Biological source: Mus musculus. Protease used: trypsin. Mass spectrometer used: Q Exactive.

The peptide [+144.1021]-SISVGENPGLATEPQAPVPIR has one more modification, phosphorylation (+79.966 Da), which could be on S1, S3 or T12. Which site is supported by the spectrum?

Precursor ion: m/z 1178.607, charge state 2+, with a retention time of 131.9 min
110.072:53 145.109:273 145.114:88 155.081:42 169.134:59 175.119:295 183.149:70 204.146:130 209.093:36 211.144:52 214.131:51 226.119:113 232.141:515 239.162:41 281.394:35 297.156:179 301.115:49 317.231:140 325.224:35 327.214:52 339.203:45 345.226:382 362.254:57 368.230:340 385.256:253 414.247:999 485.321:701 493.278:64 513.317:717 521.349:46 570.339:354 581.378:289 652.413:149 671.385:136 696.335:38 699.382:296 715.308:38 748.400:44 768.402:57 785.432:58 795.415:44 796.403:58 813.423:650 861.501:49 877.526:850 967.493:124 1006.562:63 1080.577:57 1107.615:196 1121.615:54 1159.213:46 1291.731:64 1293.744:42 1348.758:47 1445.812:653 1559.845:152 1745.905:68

The ions b1 at 232.141 and b2 at 345.226 fit S3 and not S1. There is a fit between y10 at 1107.615, y14 at 1445.812 and y15 at 1559.845 and S3, and none between y10 at 1107.615, y14 at 1445.812 and y15 at 1559.845 and T12. The residue carrying it is S3: [+144.1021]-SIS[+79.9663]VGENPGLATEPQAPVPIR.

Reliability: probable, 95%
Annotation:
145.109 whole tag
155.081 int(PG)
175.119 y1
183.149 int(PI-CO)
204.146 a1
211.144 int(PI)
226.119 int(PQ)
232.141 b1
297.156 int(PQA)
301.115 int(GEN)
317.231 a2
327.214 b2-H2O
339.203 int(PGLA)
345.226 b2
368.230 y3-NH3
385.256 y3
414.247 b3-H3PO4
493.278 int(PQAPV)
513.317 b4-H3PO4
570.339 b5-H3PO4
581.378 y5
652.413 y6
699.382 b6-H3PO4
813.423 b7-H3PO4
877.526 y8
967.493 b9-H3PO4
1006.562 y9
1080.577 b10-H3PO4
1107.615 y10
1291.731 y12
1348.758 y13
1445.812 y14
1559.845 y15
1745.905 y17